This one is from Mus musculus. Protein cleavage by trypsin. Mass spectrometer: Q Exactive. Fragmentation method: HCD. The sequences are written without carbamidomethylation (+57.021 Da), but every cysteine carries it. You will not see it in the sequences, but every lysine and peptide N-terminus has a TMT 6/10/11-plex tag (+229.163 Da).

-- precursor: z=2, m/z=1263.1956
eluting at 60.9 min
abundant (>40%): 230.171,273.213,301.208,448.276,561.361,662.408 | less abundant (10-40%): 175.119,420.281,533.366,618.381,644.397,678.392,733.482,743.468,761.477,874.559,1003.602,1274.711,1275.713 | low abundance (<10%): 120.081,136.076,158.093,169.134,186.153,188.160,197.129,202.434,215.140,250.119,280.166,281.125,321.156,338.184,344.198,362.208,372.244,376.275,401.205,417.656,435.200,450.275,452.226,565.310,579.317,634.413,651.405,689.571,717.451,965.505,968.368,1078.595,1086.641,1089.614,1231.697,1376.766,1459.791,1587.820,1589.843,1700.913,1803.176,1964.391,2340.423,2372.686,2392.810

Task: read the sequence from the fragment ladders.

Precursor: m/z 1263.1956; charge: 2+; neutral mass: 2524.377 Da.

y series, C-terminal end first, starting from the mass of water plus a proton (19.018):
y1 175.119: +156.101 = R
y2 338.184: +163.065 = Y
y3 452.226: +114.042 = N
y4 565.310: +113.084 = L/I
y5 678.392: +113.082 = L/I
y? 965.505: +287.113 = a mass that would fit T + W
y? 1078.595: +113.090 = L/I
y? 1274.711: +196.116 = a mass that would fit P + V
Step from the final y ion to the whole peptide (MH+): 1250.67 = a gap (residues unknown)

b series from the N-terminal end, starting value H+ (1.007):
b1 301.208: +300.201 = A with the terminal +229.16
b2 448.276: +147.068 = F
b3 561.361: +113.085 = L/I
b4 662.408: +101.047 = T
b5 761.477: +99.069 = V
b6 874.559: +113.082 = L/I
b7 1003.602: +129.043 = E

Between the cleavages of b 1003.602 and y 1274.711, by the precursor mass: 248.08 = a mass that would fit M(+15.99) + T

Reading, N- to C-terminus: AFLTVLE(248.08 Da)(196.116 Da)L(287.113 Da)LLNYR (unresolved stretches are given as masses). I and L are not distinguished.

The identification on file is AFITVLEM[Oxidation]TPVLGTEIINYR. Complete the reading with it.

- M[Oxidation]T: calculated 248.083, observed 248.08
- PV: calculated 196.121, observed 196.116
- GTE: calculated 287.112, observed 287.113
Calculated mass 2524.381 Da; observed 2524.377 Da.

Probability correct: 99%
Explained peaks:
| m/z | ion |
|---|---|
| 120.08 | F immonium |
| 136.08 | Y immonium |
| 158.09 | y_1-NH3 |
| 169.13 | int PV-CO |
| 175.12 | y_1 |
| 197.13 | int PV |
| 215.14 | int IT |
| 230.17 | intact tag |
| 273.21 | a_1 |
| 301.21 | b_1 |
| 321.16 | y_2-NH3 |
| 338.18 | y_2 |
| 344.20 | int FIT-H2O |
| 362.21 | int FIT |
| 401.21 | int LGTE |
| 420.28 | a_2 |
| 435.20 | y_3-NH3 |
| 448.28 | b_2 |
| 452.23 | y_3 |
| 533.37 | a_3 |
| 561.36 | b_3 |
| 565.31 | y_4 |
| 634.41 | a_4 |
| 644.40 | b_4-H2O |
| 662.41 | b_4 |
| 678.39 | y_5 |
| 733.48 | a_5 |
| 743.47 | b_5-H2O |
| 761.48 | b_5 |
| 874.56 | b_6 |
| 965.51 | y_8 |
| 1003.60 | b_7 |
| 1078.60 | y_9 |
| 1086.64 | b_8-CH4SO |
| 1274.71 | y_11 |
| 1275.71 | y_11 isotope |